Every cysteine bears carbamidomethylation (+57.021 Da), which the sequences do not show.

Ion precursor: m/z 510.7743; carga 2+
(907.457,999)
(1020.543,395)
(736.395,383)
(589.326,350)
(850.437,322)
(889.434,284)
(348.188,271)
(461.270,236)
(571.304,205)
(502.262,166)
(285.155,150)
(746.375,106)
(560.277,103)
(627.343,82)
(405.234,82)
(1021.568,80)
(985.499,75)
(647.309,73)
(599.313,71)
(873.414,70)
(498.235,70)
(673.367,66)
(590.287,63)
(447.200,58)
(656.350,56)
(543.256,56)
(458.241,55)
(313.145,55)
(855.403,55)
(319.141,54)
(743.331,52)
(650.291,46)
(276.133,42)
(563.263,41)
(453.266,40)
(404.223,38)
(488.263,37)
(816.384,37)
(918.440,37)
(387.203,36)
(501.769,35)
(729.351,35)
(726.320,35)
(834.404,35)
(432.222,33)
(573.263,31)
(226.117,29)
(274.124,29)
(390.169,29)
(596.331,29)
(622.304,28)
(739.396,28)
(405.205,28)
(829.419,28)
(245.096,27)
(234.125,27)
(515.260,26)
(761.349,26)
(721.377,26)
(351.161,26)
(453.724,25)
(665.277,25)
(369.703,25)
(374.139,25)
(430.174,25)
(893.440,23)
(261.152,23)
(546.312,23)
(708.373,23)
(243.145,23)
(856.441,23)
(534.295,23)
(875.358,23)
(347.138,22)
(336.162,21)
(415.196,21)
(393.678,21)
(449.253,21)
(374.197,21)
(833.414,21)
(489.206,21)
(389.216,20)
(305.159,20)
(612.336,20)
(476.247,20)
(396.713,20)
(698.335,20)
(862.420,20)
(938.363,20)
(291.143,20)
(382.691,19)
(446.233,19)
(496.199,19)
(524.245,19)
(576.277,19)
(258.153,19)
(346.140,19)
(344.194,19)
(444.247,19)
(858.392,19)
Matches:
1. IGNFQLSNK, probability 99%
Error: -5.8 ppm
Protein: Enterotoxin (Amuc_0216, B2UMB0)
Protein positions: 535-543
Taxon: Akkermansia muciniphila
Stretches of unproven order: N8-K9
Peak identities:
907.457: y8
1020.543: prec
736.395: y6
589.326: y5
850.437: y7
348.188: y3
461.270: y4
502.262: prec-NH3++
285.155: b3
560.277: b5
673.367: b6
543.256: b5-NH3
276.133: internal FQ
501.769: prec-H2O++
432.222: b4
261.152: y2
243.145: y2-H2O
415.196: b4-NH3
833.414: y7-NH3
389.216: internal FQL
476.247: internal FQLS
444.247: y4-NH3

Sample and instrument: organism=Akkermansia muciniphila ATCC BAA-835. Proteins were subjected to digestion with trypsin. Spectra were acquired on timsTOF Pro.